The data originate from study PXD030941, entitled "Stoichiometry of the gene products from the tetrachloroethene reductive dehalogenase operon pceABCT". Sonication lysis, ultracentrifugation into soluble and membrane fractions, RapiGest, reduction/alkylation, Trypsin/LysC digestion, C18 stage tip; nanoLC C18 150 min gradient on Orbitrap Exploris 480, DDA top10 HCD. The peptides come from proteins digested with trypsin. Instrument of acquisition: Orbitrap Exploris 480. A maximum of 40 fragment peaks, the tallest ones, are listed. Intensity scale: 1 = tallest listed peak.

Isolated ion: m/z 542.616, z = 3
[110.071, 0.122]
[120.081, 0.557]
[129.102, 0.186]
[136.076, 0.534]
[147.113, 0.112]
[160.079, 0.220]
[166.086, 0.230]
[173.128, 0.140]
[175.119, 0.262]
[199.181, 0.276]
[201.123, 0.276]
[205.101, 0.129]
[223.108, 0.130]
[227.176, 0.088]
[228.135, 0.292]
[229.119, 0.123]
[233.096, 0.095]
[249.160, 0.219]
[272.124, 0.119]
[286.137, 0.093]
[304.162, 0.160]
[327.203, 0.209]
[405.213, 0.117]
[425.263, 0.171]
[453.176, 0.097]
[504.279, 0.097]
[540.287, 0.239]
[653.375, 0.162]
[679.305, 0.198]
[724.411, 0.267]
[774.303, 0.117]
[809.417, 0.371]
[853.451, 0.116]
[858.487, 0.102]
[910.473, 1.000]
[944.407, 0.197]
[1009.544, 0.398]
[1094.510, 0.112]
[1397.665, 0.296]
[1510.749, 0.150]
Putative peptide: MTVGDIVGEAIDIHR - confident, 99%
Explained intensity: 35%
Bonds covered: 9 of 14
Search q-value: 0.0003
Order not fixed by the main ion series: M1-T2, V3-I6, I13-H14
Assignments:
175.119  y1
425.263  y3
540.287  y4
653.375  y5
724.411  y6
853.451  y7
910.473  y8
1009.544  y9
233.096  b2
205.101  a2
272.124  internal-VGD
110.071  imm(H)